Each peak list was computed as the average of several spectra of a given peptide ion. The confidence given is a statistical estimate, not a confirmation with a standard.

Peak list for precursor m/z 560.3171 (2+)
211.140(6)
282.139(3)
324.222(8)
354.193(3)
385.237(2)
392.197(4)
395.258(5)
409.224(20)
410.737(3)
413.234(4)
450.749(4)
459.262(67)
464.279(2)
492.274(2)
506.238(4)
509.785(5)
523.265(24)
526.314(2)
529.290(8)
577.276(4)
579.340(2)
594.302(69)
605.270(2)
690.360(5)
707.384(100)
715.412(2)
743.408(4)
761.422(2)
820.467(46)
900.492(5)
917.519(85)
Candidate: TTPLLANPHR
Confidence: high
Not ruled out: none close
Modified residues: none
Backbone bonds with an ion: 7 of 9
Order not fixed by the main ion series: P8-R10
Identified fragments: 409.224 = y3, 523.265 = y4, 594.302 = y5, 707.384 = y6, 354.193 = y6(2+), 820.467 = y7, 410.737 = y7(2+), 917.519 = y8, 459.262 = y8(2+), 509.785 = y9(2+), 413.234 = b4, 526.314 = b5, 392.197 = y3-NH3, 506.238 = y4-NH3, 577.276 = y5-NH3, 690.360 = y6-NH3, 900.492 = y8-NH3, 450.749 = y8-NH3(2+), 282.139 = b3-H2O, 579.340 = b6-H2O, 385.237 = a4, 211.140 = PL internal, 324.222 = PLL internal, 395.258 = PLLA internal

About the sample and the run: This one is from Zea mays. The spectra were recorded with CID fragmentation.